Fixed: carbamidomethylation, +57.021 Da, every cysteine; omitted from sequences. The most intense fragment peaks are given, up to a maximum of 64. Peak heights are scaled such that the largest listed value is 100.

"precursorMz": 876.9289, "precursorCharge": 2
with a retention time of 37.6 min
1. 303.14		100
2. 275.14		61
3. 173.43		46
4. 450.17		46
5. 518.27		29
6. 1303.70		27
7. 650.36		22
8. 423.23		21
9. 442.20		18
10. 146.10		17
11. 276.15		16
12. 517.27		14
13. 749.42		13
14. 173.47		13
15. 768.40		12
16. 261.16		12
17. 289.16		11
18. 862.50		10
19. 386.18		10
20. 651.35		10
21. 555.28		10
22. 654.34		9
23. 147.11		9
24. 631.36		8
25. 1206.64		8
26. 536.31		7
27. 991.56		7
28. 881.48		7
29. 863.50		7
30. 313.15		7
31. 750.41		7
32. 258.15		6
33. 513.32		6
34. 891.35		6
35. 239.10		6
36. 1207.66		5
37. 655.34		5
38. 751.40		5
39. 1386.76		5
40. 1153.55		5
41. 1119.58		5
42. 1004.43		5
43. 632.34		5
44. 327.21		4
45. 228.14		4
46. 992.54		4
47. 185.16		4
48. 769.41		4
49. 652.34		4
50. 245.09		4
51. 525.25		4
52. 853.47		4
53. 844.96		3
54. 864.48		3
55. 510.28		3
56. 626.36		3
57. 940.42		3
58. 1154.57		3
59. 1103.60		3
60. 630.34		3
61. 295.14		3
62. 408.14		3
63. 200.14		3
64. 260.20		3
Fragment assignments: y1 147.11, y2 276.15, y3 423.23, y4 536.31, y5 650.36, y6 749.42, y7 862.50, y8 991.56, y9 1119.58, y10 1206.64, y11 1303.70, y11++ 652.34, b2 303.14, b3 450.17, b7 891.35, b8 1004.43, y2-H2O 258.15, y5-H2O 632.34, b10-CH4SO 1153.55, a1 146.10, a2 275.14, internal NI-CO 200.14, internal NI 228.14, internal IF 261.16, internal PSQ-H2O 295.14, internal PSQ 313.15, internal PSQE 442.20, internal PSQEL 555.28, internal PSQELV 654.34
Leading candidate: (+26)-FEM(ox)PSQELVNIFEK (fairly high, 90%)
Modifications: an acetaldehyde adduct on the N-terminus and oxidation on M3; Calculated monoisotopic mass: 1751.8440 Da; Precursor error: -0.4 ppm; Backbone bonds with an ion: 12 of 13; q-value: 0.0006; Source protein: DNA polymerase III, beta subunit (dnaN, D5RFT5); Observed mass: 1751.843 Da; Stretches of unproven order: F1-E2

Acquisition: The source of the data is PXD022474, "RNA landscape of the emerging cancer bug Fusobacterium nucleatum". Sample source (organism): Fusobacterium nucleatum subsp. nucleatum ATCC 23726. Sample details: strain: ATCC 23726. Enzymatic digestion was performed using trypsin. Fragmentation was carried out by HCD, with Orbitrap Fusion as the instrument.